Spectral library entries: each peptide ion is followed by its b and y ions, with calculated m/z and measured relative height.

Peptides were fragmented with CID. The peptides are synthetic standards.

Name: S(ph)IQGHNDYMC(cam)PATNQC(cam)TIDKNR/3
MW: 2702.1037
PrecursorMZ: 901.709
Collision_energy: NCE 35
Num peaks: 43
289.162 20 y2
373.711 10 y6++
409.148 30 b3
417.257 320 y3
453.727 10 y7++
498.185 10 b8++
517.756 30 y8++
532.284 90 y4
563.705 10 b9++
574.777 50 y9++
603.229 80 b5
625.301 100 y10++
643.720 10 b10++
645.368 50 y5
660.820 40 y11++
692.247 60 b11++
709.346 579 y12++
717.272 50 b6
727.765 20 b12++
746.416 150 y6
789.362 180 y13++
832.299 130 b7
835.310 70 b14++
854.882 110 y14++
906.446 40 y7
936.414 410 y15++
993.927 50 y16++
995.362 60 b8
1029.879 110 b17++
1034.505 60 y8
1086.421 20 b18++
1119.478 170 y18++
1126.402 100 b9
1143.934 40 b19++
1147.989 30 y19++
1148.548 999 y9
1207.982 10 b20++
1249.595 40 y10
1268.560 30 y21++
1286.433 140 b10
1320.632 20 y11
1417.685 70 y12
1454.523 30 b12

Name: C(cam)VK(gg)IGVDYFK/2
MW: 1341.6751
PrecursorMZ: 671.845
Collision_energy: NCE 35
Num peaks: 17
260.106 70 b2
294.181 120 y2
457.245 380 y3
502.244 390 b3
525.258 70 b8++
542.295 270 y8++
572.271 300 y4
591.830 70 y9++
598.792 180 b9++
615.328 619 b4
728.361 999 y6
771.418 100 b6
841.445 809 y7
886.445 100 b7
1049.508 70 b8
1083.583 430 y8
1196.577 80 b9

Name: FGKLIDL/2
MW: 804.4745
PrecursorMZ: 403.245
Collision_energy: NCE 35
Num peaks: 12
132.102 230 y1
205.097 80 b2
247.129 659 y2
333.192 70 b3
337.697 400 b6++
360.213 40 y3
446.276 100 b4
473.297 50 y4
559.360 809 b5
601.392 180 y5
658.413 340 y6
674.387 999 b6